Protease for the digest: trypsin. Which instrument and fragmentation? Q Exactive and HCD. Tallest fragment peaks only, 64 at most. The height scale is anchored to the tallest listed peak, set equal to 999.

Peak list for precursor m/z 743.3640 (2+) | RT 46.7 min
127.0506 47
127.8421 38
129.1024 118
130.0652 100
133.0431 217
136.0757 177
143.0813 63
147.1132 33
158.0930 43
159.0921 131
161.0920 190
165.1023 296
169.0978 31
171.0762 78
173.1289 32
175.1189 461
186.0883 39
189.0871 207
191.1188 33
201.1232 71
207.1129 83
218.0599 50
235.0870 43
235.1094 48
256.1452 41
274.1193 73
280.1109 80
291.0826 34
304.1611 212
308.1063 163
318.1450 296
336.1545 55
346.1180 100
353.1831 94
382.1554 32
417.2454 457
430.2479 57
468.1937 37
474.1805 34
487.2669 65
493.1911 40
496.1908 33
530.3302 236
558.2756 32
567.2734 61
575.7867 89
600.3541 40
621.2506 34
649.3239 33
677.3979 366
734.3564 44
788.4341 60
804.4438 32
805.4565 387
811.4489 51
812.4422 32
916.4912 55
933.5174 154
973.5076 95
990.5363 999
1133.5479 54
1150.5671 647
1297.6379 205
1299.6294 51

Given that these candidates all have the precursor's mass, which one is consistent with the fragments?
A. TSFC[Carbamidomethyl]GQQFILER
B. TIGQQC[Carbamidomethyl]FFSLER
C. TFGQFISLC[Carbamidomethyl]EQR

Candidate A, TSFC[Carbamidomethyl]GQQFILER.

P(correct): 99%
Fragment ions:
  175.1189 y1
  304.1611 y2
  417.2454 y3
  530.3302 y4
  677.3979 y5
  805.4565 y6
  933.5174 y7
  990.5363 y8
  1150.5671 y9
  575.7867 y9++
  1297.6379 y10
  649.3239 y10++
  189.0871 b2
  336.1545 b3
  496.1908 b4
  158.0930 y1-NH3
  788.4341 y6-NH3
  916.4912 y7-NH3
  973.5076 y8-NH3
  1133.5479 y9-NH3
  567.2734 y9-NH3++
  171.0762 b2-H2O
  318.1450 b3-H2O
  161.0920 a2
  468.1937 a4
  734.3564 precursor-H2O++
  186.0883 GQ internal
  207.1129 SF-CO internal
  218.0599 C[Carbamidomethyl]G internal
  235.1094 SF internal
  280.1109 FC[Carbamidomethyl]-CO internal
  308.1063 FC[Carbamidomethyl] internal
  346.1180 C[Carbamidomethyl]GQ internal
  133.0431 imm(C(cam))